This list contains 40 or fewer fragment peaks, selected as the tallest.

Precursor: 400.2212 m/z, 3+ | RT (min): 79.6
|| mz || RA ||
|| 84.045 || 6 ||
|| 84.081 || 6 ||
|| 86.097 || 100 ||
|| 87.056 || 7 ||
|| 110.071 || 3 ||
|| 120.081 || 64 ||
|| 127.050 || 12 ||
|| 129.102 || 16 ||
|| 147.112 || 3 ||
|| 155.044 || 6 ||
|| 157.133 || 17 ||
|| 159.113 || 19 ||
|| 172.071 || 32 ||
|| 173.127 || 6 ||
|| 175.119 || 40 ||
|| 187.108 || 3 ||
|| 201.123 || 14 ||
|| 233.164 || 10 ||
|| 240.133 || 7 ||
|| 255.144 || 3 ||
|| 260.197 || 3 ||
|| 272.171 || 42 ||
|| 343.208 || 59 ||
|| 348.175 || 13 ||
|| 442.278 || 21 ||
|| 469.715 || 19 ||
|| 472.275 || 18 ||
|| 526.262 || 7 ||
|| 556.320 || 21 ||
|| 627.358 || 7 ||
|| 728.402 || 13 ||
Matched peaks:
86.097	immonium L/I
87.056	immonium N
155.044	b2-NH3
159.113	int SV-CO
172.071	b2
173.127	int IS-CO
175.119	y1
187.108	int SV
201.123	int IS
255.144	y2-NH3
272.171	y2
343.208	y3
442.278	y4
556.320	y5
627.358	y6
728.402	y7
Interpretation: GNISVTANVAPR (confidence 99%)
Mods: none
Theoretical neutral mass: 1197.6466 Da
Share of listed intensity explained: 66%
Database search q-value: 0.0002
Organism: Pseudomonas putida
Observed mass: 1197.642 Da
Stretches of unproven order: G1-N2, I3-V5

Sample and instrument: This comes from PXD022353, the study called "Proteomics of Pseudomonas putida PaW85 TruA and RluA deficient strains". Sample: Pseudomonas putida KT2440. Sample conditions: strain: PaW85 (KT2440 isogenic); material: whole cells; genotype: rluA deletion; medium: M9 glucose + casamino acids; time: mid-log phase. Enzyme: trypsin. For these measurements the instrument was LTQ Orbitrap XL.